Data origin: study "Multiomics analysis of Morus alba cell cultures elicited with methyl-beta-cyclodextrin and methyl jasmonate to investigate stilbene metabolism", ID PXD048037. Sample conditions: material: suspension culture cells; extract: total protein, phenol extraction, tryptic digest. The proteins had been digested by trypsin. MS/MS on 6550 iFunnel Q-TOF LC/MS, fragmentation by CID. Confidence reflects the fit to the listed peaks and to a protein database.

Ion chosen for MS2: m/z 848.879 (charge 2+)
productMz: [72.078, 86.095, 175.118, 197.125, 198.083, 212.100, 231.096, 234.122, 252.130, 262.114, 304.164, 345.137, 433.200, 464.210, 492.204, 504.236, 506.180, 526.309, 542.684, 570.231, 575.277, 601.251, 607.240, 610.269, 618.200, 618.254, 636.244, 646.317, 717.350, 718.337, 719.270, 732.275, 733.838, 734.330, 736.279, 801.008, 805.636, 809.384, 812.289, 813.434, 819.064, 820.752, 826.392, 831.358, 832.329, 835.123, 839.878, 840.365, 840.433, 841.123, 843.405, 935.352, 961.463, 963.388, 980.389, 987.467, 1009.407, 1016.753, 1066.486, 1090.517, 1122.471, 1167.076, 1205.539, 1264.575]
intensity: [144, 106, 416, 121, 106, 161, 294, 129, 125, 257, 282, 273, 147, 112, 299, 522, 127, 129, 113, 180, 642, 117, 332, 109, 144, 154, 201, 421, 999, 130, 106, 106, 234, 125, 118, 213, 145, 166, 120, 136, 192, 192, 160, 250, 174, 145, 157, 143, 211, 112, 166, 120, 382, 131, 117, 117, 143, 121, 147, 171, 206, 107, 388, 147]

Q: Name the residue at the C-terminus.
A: The residue is arginine (R).

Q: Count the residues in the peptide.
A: 15 residues.

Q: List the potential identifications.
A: TENFDELMAAAAEER
Posterior probability: 0.99
Other candidates: none close

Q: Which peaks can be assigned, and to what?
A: 86.10 (immonium L/I) | 175.12 (y1) | 231.10 (b2) | 304.16 (y2) | 345.14 (b3) | 433.20 (y3) | 464.21 (a4) | 492.20 (b4) | 504.24 (y4) | 575.28 (y5) | 607.24 (b5) | 646.32 (y6) | 717.35 (y7) | 733.84 (y13++) | 736.28 (b6) | 831.36 (b7-H2O) | 832.33 (b7-NH3) | 839.88 (parent-H2O++) | 840.37 (parent-NH3++) | 961.46 (y9) | 963.39 (b8-NH3) | 980.39 (b8) | 1090.52 (y10) | 1122.47 (b10) | 1205.54 (y11) | 1264.58 (b12)

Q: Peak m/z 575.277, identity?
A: m/z 575.277 corresponds to y5, i.e. the last 5 residues (AAEER), charge 1+.

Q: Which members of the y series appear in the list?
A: y1, y2, y3, y4, y5, y6, y7, y9, y10, y11 and y13.

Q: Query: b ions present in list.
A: b2, b3, b4, b5, b6, b8, b10 and b12.

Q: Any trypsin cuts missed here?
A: The peptide contains none.